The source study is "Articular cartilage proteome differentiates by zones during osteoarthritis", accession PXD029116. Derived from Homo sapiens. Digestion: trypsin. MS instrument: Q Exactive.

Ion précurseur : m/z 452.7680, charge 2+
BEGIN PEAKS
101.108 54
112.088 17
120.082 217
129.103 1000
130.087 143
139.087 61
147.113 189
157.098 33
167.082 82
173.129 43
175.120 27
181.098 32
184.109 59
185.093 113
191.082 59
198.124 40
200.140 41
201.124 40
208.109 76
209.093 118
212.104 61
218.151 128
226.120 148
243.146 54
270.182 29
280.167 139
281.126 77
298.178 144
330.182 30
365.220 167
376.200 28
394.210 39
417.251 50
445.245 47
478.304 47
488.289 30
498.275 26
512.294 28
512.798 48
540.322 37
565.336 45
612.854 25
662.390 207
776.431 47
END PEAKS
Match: KNPSIFAK
How sure: confident, 99%
Modified residues: none; Intensity explained: 70%; Source protein: Cartilage intermediate layer protein 1 (CILP, O75339); Location: 38-45
Ions assigned: 147.113 = y1, 218.151 = y2, 365.220 = y3, 478.304 = y4, 565.336 = y5, 662.390 = y6, 776.431 = y7, 243.146 = b2, 540.322 = b5, 129.103 = y1-H2O, 130.087 = y1-NH3, 200.140 = y2-H2O, 201.124 = y2-NH3, 226.120 = b2-NH3, 101.108 = a1, 280.167 = int. PSI-H2O, 298.178 = int. PSI, 445.245 = int. PSIF, 120.082 = F immonium